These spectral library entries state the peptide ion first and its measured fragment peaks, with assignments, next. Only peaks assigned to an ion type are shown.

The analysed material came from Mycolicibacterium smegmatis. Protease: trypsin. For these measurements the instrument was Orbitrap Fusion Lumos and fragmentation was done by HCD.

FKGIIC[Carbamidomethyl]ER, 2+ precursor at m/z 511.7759
120.080 7 imm(F)
175.118 5 y1
259.143 3 b2-NH3
276.169 14 b2
315.180 1 b3-H2O
333.191 3 b3
429.727 4 y7-NH3++
438.240 24 y7++
464.190 6 y3
577.273 18 y4
690.357 7 y5
730.352 1 y6-NH3
747.378 100 y6
875.471 2 y7
Est. probability: 99%

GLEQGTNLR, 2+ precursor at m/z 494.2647
102.055 10 imm(E)
143.117 97 a2
171.112 46 b2
175.118 14 y1
240.097 24 int(EQ-H2O)
258.107 8 int(EQ)
288.202 13 y2
300.154 8 b3
335.684 12 y6-H2O++
400.697 4 y7-NH3++
402.244 15 y3
503.291 13 y4
542.301 6 y5-H2O
543.288 3 y5-NH3
560.312 100 y5
670.359 7 y6-H2O
671.344 16 y6-NH3
688.370 58 y6
799.401 10 y7-H2O
800.392 6 y7-NH3
817.411 34 y7
Est. probability: 99%